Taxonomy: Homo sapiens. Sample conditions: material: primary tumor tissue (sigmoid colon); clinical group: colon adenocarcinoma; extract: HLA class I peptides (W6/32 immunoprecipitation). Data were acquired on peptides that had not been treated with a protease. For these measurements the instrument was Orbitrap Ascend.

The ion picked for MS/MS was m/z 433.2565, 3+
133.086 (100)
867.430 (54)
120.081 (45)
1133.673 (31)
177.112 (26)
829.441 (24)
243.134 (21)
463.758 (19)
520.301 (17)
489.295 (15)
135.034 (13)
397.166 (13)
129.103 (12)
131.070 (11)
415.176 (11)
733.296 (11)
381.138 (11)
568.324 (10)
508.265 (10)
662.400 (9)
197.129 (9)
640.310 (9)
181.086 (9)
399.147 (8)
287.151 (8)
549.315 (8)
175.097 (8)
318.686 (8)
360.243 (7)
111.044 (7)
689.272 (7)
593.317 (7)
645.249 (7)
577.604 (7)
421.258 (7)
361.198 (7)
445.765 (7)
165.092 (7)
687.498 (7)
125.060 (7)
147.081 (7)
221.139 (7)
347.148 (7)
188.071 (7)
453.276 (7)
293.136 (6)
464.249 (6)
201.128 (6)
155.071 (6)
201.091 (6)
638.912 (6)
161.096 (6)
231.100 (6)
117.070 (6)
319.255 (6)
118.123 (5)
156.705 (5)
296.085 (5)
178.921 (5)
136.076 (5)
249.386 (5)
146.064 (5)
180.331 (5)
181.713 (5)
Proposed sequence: RFGKFIRINF
Match probability: 90%
PTMs: none; Molecular formula: C63H96N18O12; Mass error: +1.7 ppm; Share of listed intensity explained: 14%; Backbone bonds with an ion: 5 of 9; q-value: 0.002; Residues the ladder does not order: R1-G3, I8-F10
Fragment ions:
| m/z | ion |
|---|---|
| 549.315 | y4 |
| 662.400 | y5 |
| 361.198 | b3 |
| 489.295 | b4 |
| 318.686 | b5^2 |
| 453.276 | b7^2 |
| 287.151 | b2-NH3 |
| 120.081 | Imm-F |